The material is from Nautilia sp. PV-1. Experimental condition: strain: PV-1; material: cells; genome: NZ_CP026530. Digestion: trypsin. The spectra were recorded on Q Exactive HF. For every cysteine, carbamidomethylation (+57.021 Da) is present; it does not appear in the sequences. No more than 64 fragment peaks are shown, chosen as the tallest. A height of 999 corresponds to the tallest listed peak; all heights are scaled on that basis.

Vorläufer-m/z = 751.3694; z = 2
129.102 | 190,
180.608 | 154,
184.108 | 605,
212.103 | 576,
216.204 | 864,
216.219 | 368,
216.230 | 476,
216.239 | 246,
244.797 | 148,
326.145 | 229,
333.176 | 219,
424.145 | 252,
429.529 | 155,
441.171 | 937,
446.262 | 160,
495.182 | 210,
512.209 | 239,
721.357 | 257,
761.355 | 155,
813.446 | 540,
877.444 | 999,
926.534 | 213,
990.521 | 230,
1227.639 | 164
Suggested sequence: [Delta:H(2)C(2)]-NANDAIGVM[Oxidation]QIADK
Chance of being right: 0.70
Other candidates: -
Peaks accounted for:
y3 333.176
y4 446.262
y6 721.357
y8 877.444
y9 990.521
b2 212.103
b3 326.145
b4 441.171
b5 512.209
y1-H2O 129.102
y8-CH4SO 813.446
y9-CH4SO 926.534
b4-NH3 424.145
b5-NH3 495.182
a2 184.108